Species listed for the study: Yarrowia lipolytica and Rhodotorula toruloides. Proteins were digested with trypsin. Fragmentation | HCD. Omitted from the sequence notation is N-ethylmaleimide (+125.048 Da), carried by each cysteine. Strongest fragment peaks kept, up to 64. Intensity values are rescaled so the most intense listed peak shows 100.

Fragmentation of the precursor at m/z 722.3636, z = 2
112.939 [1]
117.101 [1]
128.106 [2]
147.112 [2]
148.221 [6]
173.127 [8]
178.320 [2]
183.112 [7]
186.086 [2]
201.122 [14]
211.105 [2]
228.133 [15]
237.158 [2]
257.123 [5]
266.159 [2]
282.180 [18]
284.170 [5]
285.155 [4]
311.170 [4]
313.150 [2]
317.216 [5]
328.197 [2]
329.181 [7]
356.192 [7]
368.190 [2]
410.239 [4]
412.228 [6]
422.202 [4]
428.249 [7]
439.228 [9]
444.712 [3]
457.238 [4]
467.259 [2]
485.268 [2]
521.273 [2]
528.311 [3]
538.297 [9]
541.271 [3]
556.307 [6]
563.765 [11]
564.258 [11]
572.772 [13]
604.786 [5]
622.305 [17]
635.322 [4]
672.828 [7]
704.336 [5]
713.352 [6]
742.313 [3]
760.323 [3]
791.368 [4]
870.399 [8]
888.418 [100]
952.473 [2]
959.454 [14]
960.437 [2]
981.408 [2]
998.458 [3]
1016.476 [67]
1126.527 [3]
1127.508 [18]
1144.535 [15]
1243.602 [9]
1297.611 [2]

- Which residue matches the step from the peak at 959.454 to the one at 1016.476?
  Gap: 57.022 | Match: glycine (G) | Residue mass: 57.021

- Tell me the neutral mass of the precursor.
  (m/z − 1.00728) × 2 = 1442.713 Da.

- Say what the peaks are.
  {"y1": 147.112, "y2": 284.170, "y4": 412.228, "y5": 541.271, "y6": 704.336, "y7": 791.368, "y8": 888.418, "y8^2": 444.712, "y9": 959.454, "y10": 1016.476, "y11": 1144.535, "y11^2": 572.772, "y12": 1243.602, "y12^2": 622.305, "y13^2": 672.828, "b2": 201.122, "b4": 428.249, "b5": 485.268, "b6": 556.307, "b13": 1297.611, "y2-H2O": 266.159, "y8-H2O": 870.399, "y10-H2O": 998.458, "y11-H2O": 1126.527, "y11-NH3": 1127.508, "y11-H2O^2": 563.765, "y11-NH3^2": 564.258, "b2-H2O": 183.112, "b3-H2O": 282.180, "b4-H2O": 410.239, "b5-H2O": 467.259, "b6-H2O": 538.297, "a2": 173.127, "a6": 528.311, "p-H2O^2": 713.352, "internal QG": 186.086, "internal VQ": 228.133, "internal QGA": 257.123, "internal VQG": 285.155, "internal TVQ-H2O": 311.170, "internal GAPS": 313.150, "internal TVQ": 329.181, "internal VQGA": 356.192}

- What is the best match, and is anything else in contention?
  - VTVQGAPSYEGAHK (99%)

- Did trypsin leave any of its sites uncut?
  None present.

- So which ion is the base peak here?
  Peak m/z 888.418 -> y8: the last 8 residues (PSYEGAHK), charge 1+.

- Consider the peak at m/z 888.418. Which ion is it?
  Assignment for m/z 888.418: y8, i.e. the last 8 residues (PSYEGAHK), charge 1+.